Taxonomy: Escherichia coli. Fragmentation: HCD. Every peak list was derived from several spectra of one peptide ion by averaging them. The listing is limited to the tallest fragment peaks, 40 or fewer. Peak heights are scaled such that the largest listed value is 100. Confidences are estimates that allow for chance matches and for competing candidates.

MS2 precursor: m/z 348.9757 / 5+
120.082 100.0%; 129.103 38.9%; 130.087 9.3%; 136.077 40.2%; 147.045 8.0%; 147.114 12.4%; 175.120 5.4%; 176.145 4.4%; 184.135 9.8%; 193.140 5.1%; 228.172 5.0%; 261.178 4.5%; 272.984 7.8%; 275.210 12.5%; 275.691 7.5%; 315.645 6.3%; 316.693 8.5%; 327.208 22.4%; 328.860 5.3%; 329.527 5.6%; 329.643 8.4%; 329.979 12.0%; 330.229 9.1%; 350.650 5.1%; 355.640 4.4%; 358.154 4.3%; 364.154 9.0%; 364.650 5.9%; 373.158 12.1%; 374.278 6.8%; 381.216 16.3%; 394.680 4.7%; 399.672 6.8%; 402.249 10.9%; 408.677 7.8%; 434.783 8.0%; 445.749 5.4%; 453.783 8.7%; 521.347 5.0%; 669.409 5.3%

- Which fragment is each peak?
  147.114: y1+, 275.210: y2+, 374.278: y3+, 521.347: y4+, 261.178: y4++, 358.154: b3+, 329.643: b5++, 373.158: b6++, 408.677: b7++, 129.103: y1-H2O+, 130.087: y1-NH3+, 316.693: y5-H2O++, 381.216: y6-NH3++, 364.154: b6-H2O++, 399.672: b7-H2O++, 228.172: internal VK, 120.082: imm F, 136.077: imm Y, 364.650: b6-H2O++ iso1

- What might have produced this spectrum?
  YGHYHSAFQEFVKK (0.99)

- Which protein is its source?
  Protoporphyrinogen IX dehydrogenase [quinone] (hemG, P0ACB4), residues 59 to 72.

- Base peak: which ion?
  The peak at m/z 120.082 is assigned to imm F, which represents the immonium ion of phenylalanine.

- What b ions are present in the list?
  b3, b5, b6 and b7.

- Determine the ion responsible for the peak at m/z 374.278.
  What appears at m/z 374.278 is y3+, namely the last 3 residues (VKK), charge 1+.